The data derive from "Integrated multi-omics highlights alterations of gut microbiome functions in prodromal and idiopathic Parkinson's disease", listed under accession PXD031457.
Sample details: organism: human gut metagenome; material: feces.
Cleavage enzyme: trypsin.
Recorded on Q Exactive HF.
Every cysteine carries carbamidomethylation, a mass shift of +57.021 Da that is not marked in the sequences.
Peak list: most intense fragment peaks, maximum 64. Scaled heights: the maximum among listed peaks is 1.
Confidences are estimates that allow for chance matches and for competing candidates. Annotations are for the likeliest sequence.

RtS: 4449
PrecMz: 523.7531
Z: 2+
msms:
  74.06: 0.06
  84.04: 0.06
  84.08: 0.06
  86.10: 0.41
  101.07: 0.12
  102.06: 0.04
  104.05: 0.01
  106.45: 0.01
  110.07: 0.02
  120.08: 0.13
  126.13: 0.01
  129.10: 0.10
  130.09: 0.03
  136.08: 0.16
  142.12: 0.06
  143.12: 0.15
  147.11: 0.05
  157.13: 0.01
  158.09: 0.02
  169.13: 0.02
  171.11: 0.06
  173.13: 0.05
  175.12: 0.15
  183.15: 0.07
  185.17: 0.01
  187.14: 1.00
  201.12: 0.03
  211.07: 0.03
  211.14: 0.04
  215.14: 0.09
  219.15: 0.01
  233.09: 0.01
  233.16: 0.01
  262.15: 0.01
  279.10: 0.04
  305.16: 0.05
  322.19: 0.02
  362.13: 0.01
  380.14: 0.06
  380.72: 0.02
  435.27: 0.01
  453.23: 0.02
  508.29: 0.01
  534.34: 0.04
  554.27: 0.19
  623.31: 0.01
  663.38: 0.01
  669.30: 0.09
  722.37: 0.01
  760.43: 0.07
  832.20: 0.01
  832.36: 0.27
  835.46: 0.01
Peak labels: {"175.12": "y1 +R", "322.19": "y2 +F", "453.23": "y3 +M", "554.27": "y4 +T", "669.30": "y5 +D", "832.36": "y6 +Y", "215.14": "b2 +TI", "158.09": "y1-NH3", "305.16": "y2-NH3", "74.06": "a1", "187.14": "a2", "233.09": "int TM", "279.10": "int YD", "380.14": "int YDT", "86.10": "immonium L/I", "104.05": "immonium M", "120.08": "immonium F", "136.08": "immonium Y"}
Match: TIYDTMFR (almost certain)
Mods: none
Elemental formula: C47H71N11O14S
Theoretical neutral mass: 1045.4903 Da
Mass error: +1.3 ppm
Intensity explained: 69%
Bond coverage: 6 of 7
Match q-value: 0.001